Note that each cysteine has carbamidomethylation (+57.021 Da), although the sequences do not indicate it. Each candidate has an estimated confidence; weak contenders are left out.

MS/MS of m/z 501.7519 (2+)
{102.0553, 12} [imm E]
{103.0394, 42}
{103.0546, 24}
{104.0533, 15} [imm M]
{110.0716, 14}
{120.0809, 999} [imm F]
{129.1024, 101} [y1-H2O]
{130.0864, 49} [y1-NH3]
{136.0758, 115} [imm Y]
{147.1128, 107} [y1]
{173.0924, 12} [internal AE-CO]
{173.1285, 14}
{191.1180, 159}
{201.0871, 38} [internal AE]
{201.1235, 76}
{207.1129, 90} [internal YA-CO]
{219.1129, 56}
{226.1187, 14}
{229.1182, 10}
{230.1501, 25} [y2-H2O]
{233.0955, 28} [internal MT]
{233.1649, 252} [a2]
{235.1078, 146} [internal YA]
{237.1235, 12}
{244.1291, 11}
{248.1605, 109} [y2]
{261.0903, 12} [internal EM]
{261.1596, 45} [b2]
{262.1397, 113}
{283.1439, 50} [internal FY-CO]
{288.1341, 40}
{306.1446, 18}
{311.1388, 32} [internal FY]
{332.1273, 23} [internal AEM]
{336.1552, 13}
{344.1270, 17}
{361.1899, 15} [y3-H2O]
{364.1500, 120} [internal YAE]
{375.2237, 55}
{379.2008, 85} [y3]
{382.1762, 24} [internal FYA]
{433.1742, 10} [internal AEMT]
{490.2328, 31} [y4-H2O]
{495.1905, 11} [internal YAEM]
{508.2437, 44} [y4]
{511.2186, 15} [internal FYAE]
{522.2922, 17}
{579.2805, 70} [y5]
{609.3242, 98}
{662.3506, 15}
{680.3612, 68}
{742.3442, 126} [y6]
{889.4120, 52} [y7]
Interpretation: IFYAEMTK [near certain]
PTMs: none
Elemental formula: C47H71N9O13S
Calculated monoisotopic mass: 1001.4892 Da
Error: +0.0 ppm
Intensity explained: 76%
Bond coverage: 7 of 7
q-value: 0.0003
Organism: Mus musculus
Order not shown by the fragments: none

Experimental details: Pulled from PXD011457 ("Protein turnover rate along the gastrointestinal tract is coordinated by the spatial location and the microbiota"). The specimen is from Mus musculus. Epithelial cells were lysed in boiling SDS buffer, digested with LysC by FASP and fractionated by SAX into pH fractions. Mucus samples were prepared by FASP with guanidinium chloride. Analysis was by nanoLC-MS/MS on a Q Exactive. The sample: fraction: SAX fraction pH 3. Fragmentation mode: HCD.